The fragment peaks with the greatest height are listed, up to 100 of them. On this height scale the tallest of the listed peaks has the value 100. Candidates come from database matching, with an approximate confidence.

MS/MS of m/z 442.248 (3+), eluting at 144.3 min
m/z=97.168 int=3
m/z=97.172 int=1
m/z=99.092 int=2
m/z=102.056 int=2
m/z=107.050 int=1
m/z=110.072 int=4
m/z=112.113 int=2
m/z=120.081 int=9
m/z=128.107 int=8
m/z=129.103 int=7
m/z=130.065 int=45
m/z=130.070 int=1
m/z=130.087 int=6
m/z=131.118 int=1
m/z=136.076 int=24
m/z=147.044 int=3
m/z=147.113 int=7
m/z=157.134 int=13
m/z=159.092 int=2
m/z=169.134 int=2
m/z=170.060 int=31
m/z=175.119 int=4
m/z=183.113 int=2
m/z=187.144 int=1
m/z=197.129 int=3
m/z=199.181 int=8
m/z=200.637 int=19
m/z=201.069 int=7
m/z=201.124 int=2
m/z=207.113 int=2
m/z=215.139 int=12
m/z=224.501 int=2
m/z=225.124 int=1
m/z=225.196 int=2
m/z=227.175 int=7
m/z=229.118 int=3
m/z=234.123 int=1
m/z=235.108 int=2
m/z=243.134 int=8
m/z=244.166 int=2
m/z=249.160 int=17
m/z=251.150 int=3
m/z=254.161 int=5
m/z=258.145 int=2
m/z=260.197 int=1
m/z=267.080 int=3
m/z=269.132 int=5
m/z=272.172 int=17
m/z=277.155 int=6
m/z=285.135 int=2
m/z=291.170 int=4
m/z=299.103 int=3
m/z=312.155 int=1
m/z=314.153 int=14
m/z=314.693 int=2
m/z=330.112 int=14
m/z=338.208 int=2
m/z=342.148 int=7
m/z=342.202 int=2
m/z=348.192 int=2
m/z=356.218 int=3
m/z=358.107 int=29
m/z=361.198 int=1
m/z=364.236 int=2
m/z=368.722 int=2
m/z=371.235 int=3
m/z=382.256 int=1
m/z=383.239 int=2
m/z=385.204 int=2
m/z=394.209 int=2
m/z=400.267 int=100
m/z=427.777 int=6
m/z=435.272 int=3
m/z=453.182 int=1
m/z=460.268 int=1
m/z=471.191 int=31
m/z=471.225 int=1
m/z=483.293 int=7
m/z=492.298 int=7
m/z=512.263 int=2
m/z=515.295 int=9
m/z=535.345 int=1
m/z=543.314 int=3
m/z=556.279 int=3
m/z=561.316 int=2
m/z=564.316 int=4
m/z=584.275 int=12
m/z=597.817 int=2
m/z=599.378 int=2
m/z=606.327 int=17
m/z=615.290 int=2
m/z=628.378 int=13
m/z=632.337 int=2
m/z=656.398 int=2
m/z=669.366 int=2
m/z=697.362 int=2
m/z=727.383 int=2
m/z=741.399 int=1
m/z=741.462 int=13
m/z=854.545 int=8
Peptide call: LC(+125.05)ELLIDPRK
Conf.: 0.99
Could also be: nothing close
Modifications: N-ethylmaleimide on C2
Theoretical neutral mass: 1323.7221 Da
Species: Drosophila melanogaster
Precursor neutral mass: 1323.722 Da
Order taken from the database: P8-R9
Fragment assignments:
- y3, 400.267
- b3, 471.191
- int. C(+125.05)E, 358.107
- y3++, 200.637
- y9++, 606.327
- int. C(+125.05)E-CO, 330.112
- a2, 314.153
- y5, 628.378
- y6, 741.462
- b4, 584.275
- int. EL-CO, 215.139
- y4, 515.295
- int. EL, 243.134
- y7, 854.545
- int. LL-CO, 199.181
- y1-H2O, 129.103
- b2, 342.148
- int. LL, 227.175
- y1, 147.113
- y8++, 492.298
- y8-H2O++, 483.293
- y7++, 427.777
- y1-NH3, 130.087
- int. PR, 254.161
- int. ELL, 356.218
- y6++, 371.235
- a4, 556.279
- int. ID, 229.118
- a5, 669.366
- y5++, 314.693
- b5, 697.362
- int. LID, 342.202
- int. ID-CO, 201.124
- imm. E, 102.056
- int. ELL-H2O, 338.208
- y3-NH3, 383.239
- y9-NH3++, 597.817
- int. EL-H2O, 225.124
- y3-H2O, 382.256
- b3-H2O, 453.182

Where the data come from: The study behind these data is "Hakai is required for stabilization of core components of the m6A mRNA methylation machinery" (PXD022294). Sample: Drosophila melanogaster. Enzyme: trypsin. Which instrument and fragmentation? Q Exactive Plus and HCD.